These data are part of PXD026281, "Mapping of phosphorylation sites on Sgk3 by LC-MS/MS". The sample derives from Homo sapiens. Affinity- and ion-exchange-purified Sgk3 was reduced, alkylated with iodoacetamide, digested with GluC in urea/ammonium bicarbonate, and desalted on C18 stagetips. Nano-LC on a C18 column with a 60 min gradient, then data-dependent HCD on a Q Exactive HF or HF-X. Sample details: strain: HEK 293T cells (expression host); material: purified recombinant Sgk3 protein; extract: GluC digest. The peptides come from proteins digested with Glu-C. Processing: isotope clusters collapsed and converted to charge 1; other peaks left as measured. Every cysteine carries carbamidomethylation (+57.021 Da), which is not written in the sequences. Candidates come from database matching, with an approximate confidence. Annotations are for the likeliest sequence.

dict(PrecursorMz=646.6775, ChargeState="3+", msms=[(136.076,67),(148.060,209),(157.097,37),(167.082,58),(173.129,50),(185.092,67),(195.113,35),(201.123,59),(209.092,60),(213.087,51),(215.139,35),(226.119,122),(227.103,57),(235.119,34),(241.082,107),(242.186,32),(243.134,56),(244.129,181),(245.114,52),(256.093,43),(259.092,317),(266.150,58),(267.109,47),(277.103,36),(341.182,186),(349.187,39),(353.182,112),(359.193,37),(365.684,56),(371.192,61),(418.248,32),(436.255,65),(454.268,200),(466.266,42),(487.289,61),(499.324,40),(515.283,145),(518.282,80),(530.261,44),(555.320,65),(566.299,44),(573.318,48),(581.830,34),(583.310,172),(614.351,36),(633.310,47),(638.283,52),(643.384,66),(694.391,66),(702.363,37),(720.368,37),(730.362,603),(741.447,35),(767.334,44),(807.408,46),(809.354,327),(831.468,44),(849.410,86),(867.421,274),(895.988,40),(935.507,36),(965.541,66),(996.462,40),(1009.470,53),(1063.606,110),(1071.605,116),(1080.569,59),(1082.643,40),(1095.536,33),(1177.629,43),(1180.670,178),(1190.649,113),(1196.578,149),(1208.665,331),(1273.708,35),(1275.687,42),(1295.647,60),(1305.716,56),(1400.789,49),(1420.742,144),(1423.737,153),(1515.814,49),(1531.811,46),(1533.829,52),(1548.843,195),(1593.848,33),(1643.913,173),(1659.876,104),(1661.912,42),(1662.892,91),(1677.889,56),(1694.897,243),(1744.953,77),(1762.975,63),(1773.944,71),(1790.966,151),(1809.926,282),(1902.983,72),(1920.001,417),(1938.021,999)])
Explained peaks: 148.06: y1, 173.13: int(VT-CO), 185.09: int(PD-CO), 201.12: int(VT), 213.09: int(PD), 215.14: int(LE-CO), 226.12: b2-H2O, 227.10: b2-NH3, 235.12: int(HP), 242.19: int(IK), 243.13: int(LE), 244.13: b2, 259.09: y2-H2O, 267.11: int(EH), 277.10: y2, 341.18: int(PDK), 365.68: y6^2, 454.27: int(PDKL), 487.29: a5, 515.28: b5, 518.28: y4, 583.31: int(PDKLE), 633.31: y5, 643.38: b6, 702.36: b13-NH3^2, 730.36: y6, 831.47: b15^2, 849.41: y7-H2O, 867.42: y7, 895.99: b16^2, 996.46: y8, 1071.61: b10, 1095.54: y9, 1180.67: a11, 1190.65: b11-H2O, 1196.58: y10, 1208.67: b11, 1295.65: y11, 1305.72: b12, 1420.74: b13, 1423.74: y12, 1531.81: b14-NH3, 1548.84: b14, 1593.85: y14, 1643.91: b15-H2O, 1661.91: b15, 1694.90: y15, 1762.98: a16, 1773.94: b16-NH3, 1790.97: b16, 1809.93: y16, 1938.02: precursor
Proposed sequence: KDTGIKVTVEHPDKLEE
Confidence in the match: 99%
Alternative assignments: none close
Chemical formula: C84H140N22O30; Monoisotopic mass: 1937.0106 Da; Share of listed intensity explained: 69%; Species: Escherichia coli